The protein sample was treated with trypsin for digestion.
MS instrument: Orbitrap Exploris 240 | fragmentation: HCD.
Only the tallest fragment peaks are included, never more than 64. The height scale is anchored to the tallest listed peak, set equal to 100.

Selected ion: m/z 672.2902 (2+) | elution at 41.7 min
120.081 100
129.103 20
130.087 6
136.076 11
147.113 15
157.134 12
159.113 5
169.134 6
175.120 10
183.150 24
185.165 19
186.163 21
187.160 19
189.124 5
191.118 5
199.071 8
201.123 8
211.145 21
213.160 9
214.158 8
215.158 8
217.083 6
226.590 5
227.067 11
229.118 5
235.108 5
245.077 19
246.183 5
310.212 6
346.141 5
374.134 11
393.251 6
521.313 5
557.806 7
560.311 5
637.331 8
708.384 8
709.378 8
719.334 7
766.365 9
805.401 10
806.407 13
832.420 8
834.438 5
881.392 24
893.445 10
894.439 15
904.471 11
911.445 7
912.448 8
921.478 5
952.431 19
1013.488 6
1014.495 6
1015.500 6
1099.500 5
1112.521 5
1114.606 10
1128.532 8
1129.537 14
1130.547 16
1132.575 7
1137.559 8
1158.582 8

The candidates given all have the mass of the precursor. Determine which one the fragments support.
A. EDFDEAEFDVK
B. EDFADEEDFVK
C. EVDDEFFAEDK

B, peptide EDFADEEDFVK. Matching the b and y ions to the spectrum gives 6 for A, 8 for B and 2 for C.

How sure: 99%
Peak annotations: y1 +K (147.113) | y2 +V (246.183) | y3 +F (393.251) | y6 +EED (766.365) | y7 +D (881.392) | y8 +A (952.431) | y9 +F (1099.500) | b2 +ED (245.077) | y1-18 (129.103) | y1-17 (130.087) | b2-18 (227.067) | b3-18 (374.134) | a2 (217.083) | imm F (120.081)